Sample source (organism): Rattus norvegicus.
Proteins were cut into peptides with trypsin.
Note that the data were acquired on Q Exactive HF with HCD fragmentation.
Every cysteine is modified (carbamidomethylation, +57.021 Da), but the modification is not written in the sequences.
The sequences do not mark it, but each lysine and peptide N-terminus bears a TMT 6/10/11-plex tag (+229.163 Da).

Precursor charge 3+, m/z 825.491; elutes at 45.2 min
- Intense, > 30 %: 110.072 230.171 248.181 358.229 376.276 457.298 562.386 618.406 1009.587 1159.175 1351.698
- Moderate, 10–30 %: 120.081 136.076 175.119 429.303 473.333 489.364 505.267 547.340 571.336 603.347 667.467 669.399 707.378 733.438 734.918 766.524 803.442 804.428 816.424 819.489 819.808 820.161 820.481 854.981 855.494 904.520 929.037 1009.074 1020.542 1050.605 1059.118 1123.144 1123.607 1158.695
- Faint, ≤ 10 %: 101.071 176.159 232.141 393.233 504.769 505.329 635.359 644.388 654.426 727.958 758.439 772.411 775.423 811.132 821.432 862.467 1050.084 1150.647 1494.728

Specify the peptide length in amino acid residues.
A total of 16 residues.

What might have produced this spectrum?
1) QVPIVKPSFGTEDLEK | 99%

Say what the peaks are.
457.298	b2
230.171	cleaved tag
1009.587	y14++
376.276	y1
358.229	b1
562.386	b6++
618.406	y3
1351.698	y10
819.808	precursor-NH3+++
929.037	b13++
1059.118	y15++
819.489	precursor-H2O+++
120.081	immonium F
429.303	a2
667.467	int PIVK
1020.542	y7
904.520	y12++
854.981	y11++
1050.605	y15-NH3++
733.438	y4
862.467	y5
654.426	b8++
101.071	immonium Q
1050.084	b15++
727.958	b9++

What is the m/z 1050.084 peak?
m/z 1050.084 = b15++; the first 15 residues (QVPIVKPSFGTEDLE), charge 2+.

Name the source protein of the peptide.
Dystonin (Dst, A0A8I5ZQD4), residues 4487 to 4502; number of other genes with the same peptide: 1.

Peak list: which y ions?
y1, y3, y4, y5, y7, y10, y11, y12, y14 and y15.